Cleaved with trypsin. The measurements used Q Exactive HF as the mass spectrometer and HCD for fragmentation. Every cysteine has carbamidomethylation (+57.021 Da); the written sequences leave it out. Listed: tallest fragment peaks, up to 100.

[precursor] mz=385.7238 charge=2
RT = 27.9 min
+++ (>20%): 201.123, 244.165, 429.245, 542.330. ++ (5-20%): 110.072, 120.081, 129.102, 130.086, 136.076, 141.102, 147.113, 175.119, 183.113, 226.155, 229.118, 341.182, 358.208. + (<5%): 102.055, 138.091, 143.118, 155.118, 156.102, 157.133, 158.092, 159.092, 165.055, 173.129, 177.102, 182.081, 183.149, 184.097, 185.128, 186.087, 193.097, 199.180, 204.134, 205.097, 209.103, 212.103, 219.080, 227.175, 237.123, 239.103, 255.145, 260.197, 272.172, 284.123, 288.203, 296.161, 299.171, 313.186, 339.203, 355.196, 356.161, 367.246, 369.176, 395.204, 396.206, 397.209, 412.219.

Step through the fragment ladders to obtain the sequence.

Given a precursor m/z of 385.7238 and a charge of 2+, the neutral mass equals 769.433 Da.

In the y series, reading runs from the C-terminus and begins at water plus a proton (19.018):
y1 147.113: +128.095 = K
y2 244.165: +97.052 = P
y3 358.208: +114.043 = N
y4 429.245: +71.037 = A
y5 542.330: +113.085 = L/I
Final y -> MH+: 228.11 = a mass that would fit D + L/I, or E + V, or M + P

What the steps support is <gap 228.11>LANPK; they leave the rest open. Leu and Ile weigh the same, so both are written L.

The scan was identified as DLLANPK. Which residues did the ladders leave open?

228.11 = DL (calculated 228.111)
Calculated mass 769.433 Da; observed 769.433 Da.

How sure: 99%
Fragment annotation: y1-H2O 129.10; y1-NH3 130.09; y1 147.11; internal-LA-CO 157.13; internal-AN-CO 158.09; internal-LA 185.13; internal-AN 186.09; internal-LL-CO 199.18; a2 201.12; internal-NP 212.10; y2-H2O 226.16; internal-LL 227.18; b2 229.12; y2 244.17; internal-LAN 299.17; y3-NH3 341.18; y3 358.21; y4-NH3 412.22; y4 429.25; y5 542.33